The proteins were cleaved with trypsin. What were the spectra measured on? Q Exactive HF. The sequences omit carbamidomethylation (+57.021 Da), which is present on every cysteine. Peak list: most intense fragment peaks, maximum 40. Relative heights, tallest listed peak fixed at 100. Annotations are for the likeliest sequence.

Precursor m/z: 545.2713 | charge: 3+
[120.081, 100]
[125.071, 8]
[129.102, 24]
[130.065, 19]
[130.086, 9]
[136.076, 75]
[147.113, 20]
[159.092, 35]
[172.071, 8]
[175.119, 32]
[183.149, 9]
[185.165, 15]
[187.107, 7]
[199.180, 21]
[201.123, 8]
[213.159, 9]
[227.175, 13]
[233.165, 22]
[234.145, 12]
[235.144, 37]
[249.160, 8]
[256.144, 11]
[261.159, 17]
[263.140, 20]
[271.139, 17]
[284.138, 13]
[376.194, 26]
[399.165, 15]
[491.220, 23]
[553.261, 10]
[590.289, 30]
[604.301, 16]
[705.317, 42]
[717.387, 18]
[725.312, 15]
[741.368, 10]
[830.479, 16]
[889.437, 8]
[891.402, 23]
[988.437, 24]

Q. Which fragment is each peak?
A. 136.076 (imm(Y)) | 705.317 (y6) | 235.144 (a2) | 159.092 (imm(W)) | 175.119 (y1) | 590.289 (y5) | 376.194 (y3) | 491.220 (y4) | 891.402 (y7) | 263.140 (b2) | 271.139 (int(VGN)) | 399.165 (int(PWD)) | 284.138 (int(PW)) | 256.144 (int(PW-CO)) | 172.071 (int(GN))

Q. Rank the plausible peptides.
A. VYVGNLPWDVDNSR, confident

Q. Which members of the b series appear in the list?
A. b2.

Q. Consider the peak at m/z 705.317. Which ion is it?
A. m/z 705.317 represents y6, namely the last 6 residues (DVDNSR), charge 1+.

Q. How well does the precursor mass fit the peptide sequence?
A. Theoretical m/z 545.2705; mass error +1.5 ppm.